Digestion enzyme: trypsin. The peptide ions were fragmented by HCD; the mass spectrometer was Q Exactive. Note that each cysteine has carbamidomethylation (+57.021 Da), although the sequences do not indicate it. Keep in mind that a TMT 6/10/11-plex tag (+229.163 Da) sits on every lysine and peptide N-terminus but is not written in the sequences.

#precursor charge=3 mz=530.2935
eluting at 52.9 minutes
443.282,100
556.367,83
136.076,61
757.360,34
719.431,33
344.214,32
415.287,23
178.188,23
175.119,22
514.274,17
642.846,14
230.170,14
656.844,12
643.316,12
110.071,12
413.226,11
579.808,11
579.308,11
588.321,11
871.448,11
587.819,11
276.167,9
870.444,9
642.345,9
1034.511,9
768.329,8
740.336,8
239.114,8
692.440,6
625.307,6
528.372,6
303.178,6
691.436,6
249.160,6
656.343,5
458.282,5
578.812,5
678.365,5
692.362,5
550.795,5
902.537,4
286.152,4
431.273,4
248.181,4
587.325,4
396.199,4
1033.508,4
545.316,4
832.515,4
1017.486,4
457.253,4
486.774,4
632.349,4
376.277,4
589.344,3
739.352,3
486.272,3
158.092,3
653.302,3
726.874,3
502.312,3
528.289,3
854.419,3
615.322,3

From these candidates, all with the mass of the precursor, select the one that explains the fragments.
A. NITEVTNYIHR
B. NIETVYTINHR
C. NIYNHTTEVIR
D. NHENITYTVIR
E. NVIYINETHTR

The answer is E, NVIYINETHTR.

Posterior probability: 99%
Matched peaks: 175.119 = y1+, 276.167 = y2+, 413.226 = y3+, 514.274 = y4+, 643.316 = y5+, 757.360 = y6+, 870.444 = y7+, 1033.508 = y8+, 344.214 = b1+, 443.282 = b2+, 556.367 = b3+, 719.431 = b4+, 832.515 = b5+, 158.092 = y1-NH3+, 396.199 = y3-NH3+, 625.307 = y5-H2O+, 739.352 = y6-H2O+, 740.336 = y6-NH3+, 415.287 = a2+, 528.372 = a3+, 691.436 = a4+, 239.114 = int. TH, 110.071 = imm H, 136.076 = imm Y, 230.170 = intact tag